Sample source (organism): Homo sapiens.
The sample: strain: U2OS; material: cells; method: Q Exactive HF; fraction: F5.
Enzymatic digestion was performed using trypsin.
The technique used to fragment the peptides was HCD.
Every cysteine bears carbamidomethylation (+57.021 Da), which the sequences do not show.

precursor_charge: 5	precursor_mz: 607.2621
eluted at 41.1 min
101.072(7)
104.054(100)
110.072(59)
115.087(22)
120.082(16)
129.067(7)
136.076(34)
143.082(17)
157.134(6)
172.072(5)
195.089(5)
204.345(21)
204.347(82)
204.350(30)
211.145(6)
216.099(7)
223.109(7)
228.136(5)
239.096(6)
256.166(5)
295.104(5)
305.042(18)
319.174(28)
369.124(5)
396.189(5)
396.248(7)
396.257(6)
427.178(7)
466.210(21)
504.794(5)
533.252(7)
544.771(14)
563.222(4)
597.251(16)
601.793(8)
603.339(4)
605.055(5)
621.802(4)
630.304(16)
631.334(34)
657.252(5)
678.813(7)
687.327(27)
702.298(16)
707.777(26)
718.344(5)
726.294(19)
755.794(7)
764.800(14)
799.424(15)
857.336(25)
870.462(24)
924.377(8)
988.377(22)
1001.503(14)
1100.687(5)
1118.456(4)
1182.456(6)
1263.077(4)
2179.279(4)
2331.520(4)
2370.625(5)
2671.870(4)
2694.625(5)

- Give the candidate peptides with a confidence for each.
  AALTHHPAAMSNGNMNTMGHMMEMM(ox)GSR
Confidence: 0.95
Other possibilities: AALTHHPAAMSNGNMNTMGHMMEM(ox)MGSR (prob. 0.05)
The peaks do not settle the modification site.

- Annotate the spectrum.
  immonium M = 104.05; immonium H = 110.07; a2+ = 115.09; b2+ = 143.08; NG internal = 172.07; GH internal = 195.09; NT internal = 216.10; b3+ = 256.17; y3+ = 319.17; TMGH internal = 427.18; y4+ = 466.21; y5-CH4SO+ = 533.25; b11++ = 544.77; y9++ = 563.22; y5+ = 597.25; b12++ = 601.79; a6+ = 603.34; b13++ = 630.30; b6+ = 631.33; y11++ = 657.25; b14-NH3++ = 678.81; b14++ = 687.33; y12++ = 707.78; y6+ = 726.29; y13-H2O++ = 755.79; y13++ = 764.80; b8+ = 799.42; y7+ = 857.34; b9+ = 870.46; b26+++ = 924.38; y8+ = 988.38; b10+ = 1001.50; y10-CH4SO+ = 1118.46; y10+ = 1182.46